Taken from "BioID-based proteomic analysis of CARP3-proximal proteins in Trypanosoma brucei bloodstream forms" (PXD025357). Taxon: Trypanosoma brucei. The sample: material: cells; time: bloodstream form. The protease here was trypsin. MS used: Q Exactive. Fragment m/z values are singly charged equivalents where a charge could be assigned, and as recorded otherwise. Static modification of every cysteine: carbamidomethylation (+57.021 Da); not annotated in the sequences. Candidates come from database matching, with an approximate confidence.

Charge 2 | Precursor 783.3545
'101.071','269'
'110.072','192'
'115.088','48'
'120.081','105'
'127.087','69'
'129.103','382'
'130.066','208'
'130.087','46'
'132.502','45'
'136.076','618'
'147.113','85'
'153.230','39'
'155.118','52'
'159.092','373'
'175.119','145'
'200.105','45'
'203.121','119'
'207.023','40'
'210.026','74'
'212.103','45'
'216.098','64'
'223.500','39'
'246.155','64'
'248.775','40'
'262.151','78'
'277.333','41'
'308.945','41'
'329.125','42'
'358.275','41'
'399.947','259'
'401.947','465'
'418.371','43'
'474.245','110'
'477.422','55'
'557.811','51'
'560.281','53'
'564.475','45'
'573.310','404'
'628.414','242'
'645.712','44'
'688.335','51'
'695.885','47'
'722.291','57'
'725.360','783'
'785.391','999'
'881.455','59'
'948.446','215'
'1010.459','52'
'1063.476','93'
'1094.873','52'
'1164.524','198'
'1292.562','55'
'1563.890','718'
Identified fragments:
y1	175.119
y4	474.245
y5	573.310
y6	688.335
y7	785.391
y8	948.446
y9	1063.476
y10	1164.524
imm(Q)	101.071
imm(Y)	136.076
imm(W)	159.092
Best match: WSQTDYPDVGNQR (very high)
Modified residues: none | Chemical formula: C67H96N20O24 | Calculated monoisotopic mass: 1564.6906 Da | Backbone bonds with an ion: 8 of 12 | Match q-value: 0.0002 | Species: Trypanosoma brucei | Measured neutral mass: 1564.694 Da